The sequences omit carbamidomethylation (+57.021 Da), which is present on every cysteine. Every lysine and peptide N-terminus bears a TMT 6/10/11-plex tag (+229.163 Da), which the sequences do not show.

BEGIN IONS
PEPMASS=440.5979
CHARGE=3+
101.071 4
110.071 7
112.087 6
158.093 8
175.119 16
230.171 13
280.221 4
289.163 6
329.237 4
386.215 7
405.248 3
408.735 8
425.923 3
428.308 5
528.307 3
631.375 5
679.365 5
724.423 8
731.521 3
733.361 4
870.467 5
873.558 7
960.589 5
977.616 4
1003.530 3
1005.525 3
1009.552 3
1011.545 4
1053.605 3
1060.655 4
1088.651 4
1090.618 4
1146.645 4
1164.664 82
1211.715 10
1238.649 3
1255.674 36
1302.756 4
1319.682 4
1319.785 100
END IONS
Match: KTANSQGR
Conf.: 90%
Close rivals: none close
Modifications: only the fixed ones
Elemental formula: C49[13C]8H100N16[15N]2O17
Calculated mass: 1318.7723 Da
Bond coverage: 5 of 7
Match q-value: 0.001
Order taken from the database: T2-N4
Ion assignments: 101.071 is imm Q, 112.087 is imm R-NH3, 158.093 is y1-NH3, 175.119 is y1, 230.171 is tag ion, 731.521 is a3, 733.361 is y7, 873.558 is b4, 960.589 is b5, 1060.655 is a6, 1088.651 is b6, 1319.785 is prec

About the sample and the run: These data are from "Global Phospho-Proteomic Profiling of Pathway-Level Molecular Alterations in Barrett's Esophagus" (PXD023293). Sample: Homo sapiens. Experimental condition: material: esophageal biopsy; multiplexed: Barrett's esophagus, paired adjacent normal and non-Barrett's control biopsies. The peptides come from proteins digested with trypsin. Instrument for these spectra: Q Exactive HF-X. Note that fragments of known charge are reported as if singly charged.